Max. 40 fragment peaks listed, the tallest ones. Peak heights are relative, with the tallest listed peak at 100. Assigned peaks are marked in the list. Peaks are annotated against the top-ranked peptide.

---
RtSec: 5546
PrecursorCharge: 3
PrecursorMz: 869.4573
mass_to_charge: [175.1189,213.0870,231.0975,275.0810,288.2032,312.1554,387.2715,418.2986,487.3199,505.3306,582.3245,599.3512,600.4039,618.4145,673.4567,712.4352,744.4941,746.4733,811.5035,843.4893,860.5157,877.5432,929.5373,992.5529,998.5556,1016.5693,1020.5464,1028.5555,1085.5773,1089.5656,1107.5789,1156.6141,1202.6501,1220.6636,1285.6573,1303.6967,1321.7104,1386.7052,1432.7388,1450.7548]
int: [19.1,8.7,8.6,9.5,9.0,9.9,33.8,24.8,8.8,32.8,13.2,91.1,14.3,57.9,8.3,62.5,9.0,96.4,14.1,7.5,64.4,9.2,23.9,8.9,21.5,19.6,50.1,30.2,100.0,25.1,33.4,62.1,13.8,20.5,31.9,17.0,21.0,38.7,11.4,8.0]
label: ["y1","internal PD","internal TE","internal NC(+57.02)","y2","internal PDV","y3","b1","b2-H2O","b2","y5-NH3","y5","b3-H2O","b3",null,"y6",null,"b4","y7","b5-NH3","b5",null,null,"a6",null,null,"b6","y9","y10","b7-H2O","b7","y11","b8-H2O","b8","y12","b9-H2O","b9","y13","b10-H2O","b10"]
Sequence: (+304.21)-LSLQNC(+57.02)SLTEAGC(+57.02)GVLPDVLR
How sure: 99%
Modified residues: a TMTpro tag on the N-terminus, carbamidomethylation on C6 and carbamidomethylation on C13
Elemental formula: C104[13C]7H189N29[15N]2O36S2
Calculated mass: 2605.3528 Da
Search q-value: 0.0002
Source protein: Ribonuclease inhibitor (Rnh1, P29315)
Residues: 85-105

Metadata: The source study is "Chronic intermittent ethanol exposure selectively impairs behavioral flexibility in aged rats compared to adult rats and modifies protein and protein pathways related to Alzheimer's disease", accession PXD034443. The sample under study is from Rattus norvegicus. Protein cleavage by trypsin. The instrument in this experiment was Q Exactive HF.